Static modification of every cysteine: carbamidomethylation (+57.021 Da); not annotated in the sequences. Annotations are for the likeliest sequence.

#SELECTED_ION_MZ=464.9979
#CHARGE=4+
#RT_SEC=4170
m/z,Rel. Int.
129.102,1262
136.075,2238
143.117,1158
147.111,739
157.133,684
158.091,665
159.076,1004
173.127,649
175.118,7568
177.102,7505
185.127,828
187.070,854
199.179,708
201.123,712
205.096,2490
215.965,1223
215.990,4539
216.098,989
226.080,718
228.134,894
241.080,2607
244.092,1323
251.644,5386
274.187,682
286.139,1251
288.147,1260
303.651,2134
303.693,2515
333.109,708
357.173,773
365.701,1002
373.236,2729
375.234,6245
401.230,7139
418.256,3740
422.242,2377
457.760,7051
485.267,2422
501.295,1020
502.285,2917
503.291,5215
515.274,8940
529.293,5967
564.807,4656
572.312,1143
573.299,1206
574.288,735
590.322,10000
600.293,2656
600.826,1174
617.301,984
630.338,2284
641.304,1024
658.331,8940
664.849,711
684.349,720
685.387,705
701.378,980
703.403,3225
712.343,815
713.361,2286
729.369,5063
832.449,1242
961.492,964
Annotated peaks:
- y1 +R, 175.12
- y4 +NGR, 502.29
- y4^2, 251.64
- y5 +D, 617.30
- y6^2 +I, 365.70
- y7^2 +L, 422.24
- y8^2 +A, 457.76
- y9^2 +D, 515.27
- y10^2 +V, 564.81
- y12^2 +EA, 664.85
- b2 +RM, 288.15
- b3 +L, 401.23
- b3^2, 201.12
- b4 +Q, 529.29
- b5 +E, 658.33
- b6 +A, 729.37
- y1-NH3, 158.09
- y5-NH3, 600.29
- y6-NH3, 713.36
- b5-NH3, 641.30
- b6-NH3, 712.34
- a3, 373.24
- a4, 501.30
- a5, 630.34
- a6, 701.38
- internal AL-CO, 157.13
- internal DA-CO, 159.08
- internal AL, 185.13
- internal DA, 187.07
- internal AVD, 286.14
- internal AVDA, 357.17
Likeliest peptide: RMLQEAVDALIDNGRR
How sure: very strong, 99%
Alternatives: nothing close
PTMs: none
Calculated monoisotopic mass: 1855.9687 Da
Share of listed intensity explained: 55%
Cleavages seen: 12 of 15
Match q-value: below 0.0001
Species: Streptococcus mutans
Order taken from the database: R1-M2, N13-R15
Likely co-fragmented peptide: GFLNEELSQTVR/3 at m/z 464.91, with b2 205.10, y2 274.19, y3 375.23, y4 503.29, y5 590.32, y6 703.40, y7 832.45, y8 961.49

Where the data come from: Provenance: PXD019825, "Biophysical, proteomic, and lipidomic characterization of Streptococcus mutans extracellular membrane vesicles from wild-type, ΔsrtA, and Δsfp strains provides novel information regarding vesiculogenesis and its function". Taxon: Streptococcus mutans serotype C. Recorded for this sample: material: cytoplasmic membrane; medium: Terleckyj defined medium; genotype: wild type. Proteins were digested with trypsin. Acquired on Q Exactive HF.